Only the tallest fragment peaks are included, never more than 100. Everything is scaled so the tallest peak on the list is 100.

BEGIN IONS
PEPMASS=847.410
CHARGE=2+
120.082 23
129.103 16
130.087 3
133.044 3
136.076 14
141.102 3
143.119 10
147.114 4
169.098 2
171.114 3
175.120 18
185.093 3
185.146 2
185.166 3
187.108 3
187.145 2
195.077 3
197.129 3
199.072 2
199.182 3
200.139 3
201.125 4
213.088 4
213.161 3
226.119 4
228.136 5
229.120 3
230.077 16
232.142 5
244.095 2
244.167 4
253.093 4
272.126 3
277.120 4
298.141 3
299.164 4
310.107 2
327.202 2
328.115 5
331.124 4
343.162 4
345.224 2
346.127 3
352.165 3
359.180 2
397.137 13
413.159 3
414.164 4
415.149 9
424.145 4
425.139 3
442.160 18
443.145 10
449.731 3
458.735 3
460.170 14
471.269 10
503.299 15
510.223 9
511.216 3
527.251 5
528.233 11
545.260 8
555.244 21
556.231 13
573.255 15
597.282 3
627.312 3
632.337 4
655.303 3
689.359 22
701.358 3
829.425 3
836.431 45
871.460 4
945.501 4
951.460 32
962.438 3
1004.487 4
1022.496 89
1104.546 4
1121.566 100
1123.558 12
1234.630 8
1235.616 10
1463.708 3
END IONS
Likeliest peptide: ETDNIVADFGESAIGR (99%)
Modifications: none | Elemental formula: C71H112N20O28 | Theoretical neutral mass: 1692.7955 Da | Matched intensity: 69% | Cleavages seen: 13 of 15 | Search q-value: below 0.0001 | Protein match: Alkaline/neutral invertase CINV1 (CINV1, Q9LQF2) | Location: 184-199 | Protein's organism: Arabidopsis thaliana | Neutral mass: 1692.805 Da | Order not shown by the fragments: E1-T2, S12-A13
Ion assignments: 1121.57 (y11), 1022.50 (y10), 836.43 (y8), 951.46 (y9), 120.08 (imm. F), 689.36 (y7), 555.24 (b5-18), 175.12 (y1), 442.16 (b4-18), 230.08 (internal-DN), 573.26 (b5), 503.30 (y5), 460.17 (b4), 556.23 (b5-17), 143.12 (internal-VA-28), 443.15 (b4-17), 545.26 (a5), 232.14 (y2), 328.12 (b3-18), 228.14 (internal-NI), 331.12 (internal-TDN), 213.09 (b2-18), 1104.55 (y11-17), 632.34 (y6), 343.16 (internal-DNI), 1004.49 (y10-18), 346.13 (b3), 1463.71 (y14), 200.14 (internal-NI-28), 213.16 (internal-IV), 185.17 (internal-IV-28), 655.30 (b6-17), 171.11 (internal-VA), 345.22 (y3), 327.20 (internal-NIV)

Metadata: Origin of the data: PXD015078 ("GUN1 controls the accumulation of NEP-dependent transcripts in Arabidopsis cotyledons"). The origin of the sample is Arabidopsis thaliana. Sample details: strain: Col-0; genotype: wild type; material: seedlings (cotyledons); treatment: none (no lincomycin); time: 6 days after sowing; extract: soluble protein fraction. Peptides were generated by digestion with trypsin. The instrument used was Q Exactive.